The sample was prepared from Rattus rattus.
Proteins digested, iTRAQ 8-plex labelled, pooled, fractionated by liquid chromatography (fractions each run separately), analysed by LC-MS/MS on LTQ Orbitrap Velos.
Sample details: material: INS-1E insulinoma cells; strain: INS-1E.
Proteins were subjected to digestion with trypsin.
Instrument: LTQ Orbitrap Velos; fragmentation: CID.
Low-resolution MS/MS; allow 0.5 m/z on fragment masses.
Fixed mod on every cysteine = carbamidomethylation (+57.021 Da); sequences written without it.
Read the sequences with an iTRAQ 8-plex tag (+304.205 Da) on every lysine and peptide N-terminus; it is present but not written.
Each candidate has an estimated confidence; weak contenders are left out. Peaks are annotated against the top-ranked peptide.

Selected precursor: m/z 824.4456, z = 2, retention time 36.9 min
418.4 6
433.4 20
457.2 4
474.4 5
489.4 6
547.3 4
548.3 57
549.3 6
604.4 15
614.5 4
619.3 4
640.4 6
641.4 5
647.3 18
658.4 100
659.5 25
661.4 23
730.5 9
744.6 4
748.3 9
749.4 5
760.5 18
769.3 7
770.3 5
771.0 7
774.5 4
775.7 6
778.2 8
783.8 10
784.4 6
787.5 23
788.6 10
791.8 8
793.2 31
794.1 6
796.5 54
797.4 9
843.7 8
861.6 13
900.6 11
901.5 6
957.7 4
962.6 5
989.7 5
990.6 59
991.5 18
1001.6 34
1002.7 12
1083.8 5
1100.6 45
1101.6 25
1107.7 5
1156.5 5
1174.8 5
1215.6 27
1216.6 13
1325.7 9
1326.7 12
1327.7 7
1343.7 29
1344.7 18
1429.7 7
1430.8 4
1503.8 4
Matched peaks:
ion	m/z
y4	474.4
y6 +PS	658.4
y7 +E	787.5
y8 +L	900.6
y9 +T	1001.6
y10 +V	1100.6
y11 +D	1215.6
b1 +Q	433.4
b2 +D	548.3
b3 +V	647.3
b5 +TL	861.6
b6 +E	990.6
b8 +PS	1174.8
y4-NH3	457.2
y6-H2O	640.4
b4-H2O	730.5
b5-H2O	843.7
a6	962.6
b2 iso1	549.3
y6 iso1	659.5
y7 iso1	788.6
y8 iso1	901.5
b6 iso1	991.5
y9 iso1	1002.7
y10 iso1	1101.6
y11 iso1	1216.6
Possible sequences: {"QDVTLEPSPTTR": "near certain, 99%"}
Molecular formula: C63[13C]7H118N19[15N]O25
Calculated mass: 1646.8782 Da
Precursor error: -1.0 ppm
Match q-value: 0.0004
Precursor neutral mass: 1646.877 Da
Order not shown by the fragments: P7-S8, P9-R12